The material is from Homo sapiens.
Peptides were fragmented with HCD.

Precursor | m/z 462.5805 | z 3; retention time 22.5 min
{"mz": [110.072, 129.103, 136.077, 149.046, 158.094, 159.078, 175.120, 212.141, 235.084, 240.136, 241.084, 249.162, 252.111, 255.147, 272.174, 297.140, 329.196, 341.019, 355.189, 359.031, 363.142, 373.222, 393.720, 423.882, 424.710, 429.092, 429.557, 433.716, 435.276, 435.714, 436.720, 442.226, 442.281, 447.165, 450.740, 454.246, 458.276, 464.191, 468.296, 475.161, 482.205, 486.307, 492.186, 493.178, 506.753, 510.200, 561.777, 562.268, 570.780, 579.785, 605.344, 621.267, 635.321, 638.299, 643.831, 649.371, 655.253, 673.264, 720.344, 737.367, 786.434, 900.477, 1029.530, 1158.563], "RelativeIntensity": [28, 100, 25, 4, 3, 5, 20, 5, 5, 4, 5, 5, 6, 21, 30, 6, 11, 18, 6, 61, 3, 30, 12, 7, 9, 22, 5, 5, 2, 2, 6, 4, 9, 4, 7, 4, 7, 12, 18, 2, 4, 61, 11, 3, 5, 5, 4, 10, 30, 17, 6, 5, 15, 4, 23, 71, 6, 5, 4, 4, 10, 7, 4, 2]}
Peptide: VKEENHYLTPR (99%)
Modifications: none
Calculated monoisotopic mass: 1384.7099 Da
Share of listed intensity explained: 54%
From protein: Pleckstrin homology domain-containing family S member 1 (PLEKHS1, Q5SXH7)
Protein positions: 203-213
Order not shown by the fragments: none
Fragment matches:
m/z 110.072: imm H
m/z 136.077: imm Y
m/z 158.094: y1-NH3
m/z 175.120: y1
m/z 252.111: int NH
m/z 255.147: y2-NH3
m/z 272.174: y2
m/z 373.222: y3
m/z 393.720: y6 2+
m/z 429.557: y10 3+
m/z 442.226: y7-NH3 2+
m/z 450.740: y7 2+
m/z 468.296: y4-H2O
m/z 486.307: y4
m/z 506.753: y8-NH3 2+
m/z 510.200: int EENH
m/z 570.780: y9-H2O 2+
m/z 579.785: y9 2+
m/z 635.321: y10-NH3 2+
m/z 643.831: y10 2+
m/z 649.371: y5
m/z 737.367: b6
m/z 786.434: y6
m/z 900.477: y7
m/z 1158.563: y9